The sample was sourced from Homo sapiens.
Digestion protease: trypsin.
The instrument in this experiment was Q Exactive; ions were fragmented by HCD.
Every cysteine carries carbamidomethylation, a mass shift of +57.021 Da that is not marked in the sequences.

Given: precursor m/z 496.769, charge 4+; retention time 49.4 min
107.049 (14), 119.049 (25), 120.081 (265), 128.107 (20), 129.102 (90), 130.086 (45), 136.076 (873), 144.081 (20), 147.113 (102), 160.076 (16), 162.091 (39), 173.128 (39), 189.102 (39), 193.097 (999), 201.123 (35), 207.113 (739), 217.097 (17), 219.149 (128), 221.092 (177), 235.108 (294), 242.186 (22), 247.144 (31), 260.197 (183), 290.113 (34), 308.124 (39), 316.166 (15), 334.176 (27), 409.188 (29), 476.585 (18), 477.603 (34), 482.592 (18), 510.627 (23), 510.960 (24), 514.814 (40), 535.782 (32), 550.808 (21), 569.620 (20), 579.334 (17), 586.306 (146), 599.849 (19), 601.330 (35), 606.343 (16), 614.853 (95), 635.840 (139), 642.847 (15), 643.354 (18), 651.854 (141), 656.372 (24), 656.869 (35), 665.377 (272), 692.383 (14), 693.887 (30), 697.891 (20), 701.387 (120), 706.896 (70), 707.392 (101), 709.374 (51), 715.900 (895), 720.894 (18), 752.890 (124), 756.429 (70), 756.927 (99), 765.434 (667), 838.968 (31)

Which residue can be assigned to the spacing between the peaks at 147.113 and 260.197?
Peak-to-peak difference 113.084; matches leucine or isoleucine (L/I), residue mass 113.084.

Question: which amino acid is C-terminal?
Lysine (K).

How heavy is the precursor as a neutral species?
Applying (m/z − 1.00728) × 4 yields 1983.047 Da.

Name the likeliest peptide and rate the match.
GYSFVTTAEREIVRDIK - 0.99

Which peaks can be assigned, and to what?
y1 at 147.113, y2 at 260.197, y8(2+) at 514.814, y9(2+) at 579.334, y10(2+) at 614.853, y11(2+) at 665.377, y12(2+) at 715.900, y12(3+) at 477.603, y13(2+) at 765.434, y13(3+) at 510.627, y14(2+) at 838.968, b2 at 221.092, b3 at 308.124, y1-H2O at 129.102, y1-NH3 at 130.086, y2-H2O at 242.186, y10-NH3(2+) at 606.343, y11-H2O(2+) at 656.372, y11-NH3(2+) at 656.869, y12-H2O(2+) at 706.896, y12-NH3(2+) at 707.392, y13-H2O(2+) at 756.429, y13-NH3(2+) at 756.927, b3-H2O at 290.113, a2 at 193.097, internal VT-CO at 173.128, internal VT at 201.123, internal SF-CO at 207.113, internal SF-H2O at 217.097, internal FV-CO at 219.149, internal SF at 235.108, internal FV at 247.144, internal SFV-H2O at 316.166, internal SFV at 334.176, immonium F at 120.081, immonium Y at 136.076, y13(3+) 13C at 510.960

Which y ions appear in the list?
y1, y2, y8, y9, y10, y11, y12, y13 and y14.

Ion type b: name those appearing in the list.
b2 and b3.